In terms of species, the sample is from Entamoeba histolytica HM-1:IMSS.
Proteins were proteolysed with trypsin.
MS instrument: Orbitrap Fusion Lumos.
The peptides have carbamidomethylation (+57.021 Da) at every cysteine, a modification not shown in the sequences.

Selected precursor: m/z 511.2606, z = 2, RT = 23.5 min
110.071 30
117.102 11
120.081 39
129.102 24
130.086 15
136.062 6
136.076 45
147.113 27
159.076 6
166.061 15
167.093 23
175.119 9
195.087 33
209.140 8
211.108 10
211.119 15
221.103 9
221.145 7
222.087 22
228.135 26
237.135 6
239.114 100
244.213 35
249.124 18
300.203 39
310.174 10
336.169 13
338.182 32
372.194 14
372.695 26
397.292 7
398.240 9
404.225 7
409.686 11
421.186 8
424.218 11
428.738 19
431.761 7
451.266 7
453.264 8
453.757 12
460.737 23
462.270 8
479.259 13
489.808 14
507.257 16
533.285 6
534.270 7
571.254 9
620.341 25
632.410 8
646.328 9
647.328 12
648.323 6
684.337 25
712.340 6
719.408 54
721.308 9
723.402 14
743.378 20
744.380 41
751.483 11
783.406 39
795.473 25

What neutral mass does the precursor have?
That works out to 1020.507 Da: (m/z − 1.00728) × 2.

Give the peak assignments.
147.113 = y1 +K, 310.174 = y2 +Y, 424.218 = y3 +N, 571.254 = y4 +M(+15.99), 684.337 = y5 +I, 783.406 = y6 +V, 460.737 = y7++ +H, 239.114 = b2 +TH, 338.182 = b3 +V, 451.266 = b4 +I, 712.340 = b6 +M(+15.99)N, 129.102 = y1-H2O, 130.086 = y1-NH3, 507.257 = y4-CH4SO, 620.341 = y5-CH4SO, 719.408 = y6-CH4SO, 428.738 = y7-CH4SO++, 221.103 = b2-H2O, 211.119 = a2, 479.259 = precursor-CH4SO++, 110.071 = imm. H, 136.076 = imm. Y

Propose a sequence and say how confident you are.
THVIM(+15.99)NYK (confident)